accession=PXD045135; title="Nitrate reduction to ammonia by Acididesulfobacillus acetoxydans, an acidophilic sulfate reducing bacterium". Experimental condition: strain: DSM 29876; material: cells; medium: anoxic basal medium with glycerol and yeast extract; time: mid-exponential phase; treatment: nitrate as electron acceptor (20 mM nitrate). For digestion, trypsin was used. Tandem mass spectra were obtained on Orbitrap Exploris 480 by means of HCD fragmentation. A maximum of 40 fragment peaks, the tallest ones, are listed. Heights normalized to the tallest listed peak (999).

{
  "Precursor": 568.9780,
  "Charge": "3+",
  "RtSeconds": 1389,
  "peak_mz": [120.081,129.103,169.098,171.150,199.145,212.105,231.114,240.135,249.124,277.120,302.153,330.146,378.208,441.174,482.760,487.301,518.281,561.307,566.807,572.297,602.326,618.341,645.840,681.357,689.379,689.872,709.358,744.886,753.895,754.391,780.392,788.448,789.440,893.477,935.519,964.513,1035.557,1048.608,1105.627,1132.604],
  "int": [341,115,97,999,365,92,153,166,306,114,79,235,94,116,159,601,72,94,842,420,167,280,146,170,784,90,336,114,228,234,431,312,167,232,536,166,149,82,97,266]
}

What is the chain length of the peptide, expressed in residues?
The peptide is 16 residues long.

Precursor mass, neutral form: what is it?
It comes to 1703.912 Da, via (m/z − 1.00728) × 3.

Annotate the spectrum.
y4: 487.301
y5: 618.341
y6: 689.379
y7: 788.448
y8: 935.519
y9: 1048.608
y10: 1105.627
y14(2+): 753.895
b2: 199.145
y1-H2O: 129.103
y14-H2O(2+): 744.886
a2: 171.150
internal VAM: 302.153
imm(F): 120.081
y14(2+) isotope: 754.391

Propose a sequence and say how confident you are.
VVEGTNGLFVAMPSRK [near certain, 99%]

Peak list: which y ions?
y4, y5, y6, y7, y8, y9, y10 and y14.

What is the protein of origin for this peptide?
Putative septation protein SpoVG (spoVG, A0A8S0X393), residues 36 to 51.